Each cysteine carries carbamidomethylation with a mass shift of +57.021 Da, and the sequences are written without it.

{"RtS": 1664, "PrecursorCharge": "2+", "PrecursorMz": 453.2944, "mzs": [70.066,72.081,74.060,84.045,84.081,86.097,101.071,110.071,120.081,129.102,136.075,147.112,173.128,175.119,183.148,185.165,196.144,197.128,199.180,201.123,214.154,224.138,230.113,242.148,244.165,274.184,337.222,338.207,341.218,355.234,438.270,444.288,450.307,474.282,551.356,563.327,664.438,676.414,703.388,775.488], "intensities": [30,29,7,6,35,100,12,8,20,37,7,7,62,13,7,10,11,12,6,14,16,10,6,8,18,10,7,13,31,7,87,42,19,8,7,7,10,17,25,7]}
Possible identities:
1. QLLLPPPK (99%)
Modified residues: none
Chemical formula: C44H76N10O10
Calculated monoisotopic mass: 904.5746 Da
Precursor mass error: -0.4 ppm
Share of listed intensity explained: 64%
Backbone bonds with an ion: 6 of 7
Protein: PDZ GRASP-type domain-containing protein (NEZAVI_LOCUS12214, A0A9P0MT65)
Measured neutral mass: 904.574 Da
Ions assigned:
70.066,imm. P
84.045,imm. Q-NH3
84.081,imm. K-NH3
86.097,imm. L/I
101.071,a1
129.102,y1-H2O
147.112,y1
214.154,a2
224.138,b2-H2O
242.148,b2
244.165,y2
337.222,b3-H2O
338.207,b3-NH3
341.218,y3
355.234,b3
438.270,y4
444.288,precursor-H2O++
450.307,b4-H2O
551.356,y5
664.438,y6

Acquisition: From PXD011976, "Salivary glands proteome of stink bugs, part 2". The sample material stems from Nezara viridula. Recorded for this sample: material: salivary glands; sex and stage: mature female; extract: soluble protein extract, trypsin digest. Digested with trypsin. These spectra were measured on Q Exactive Plus.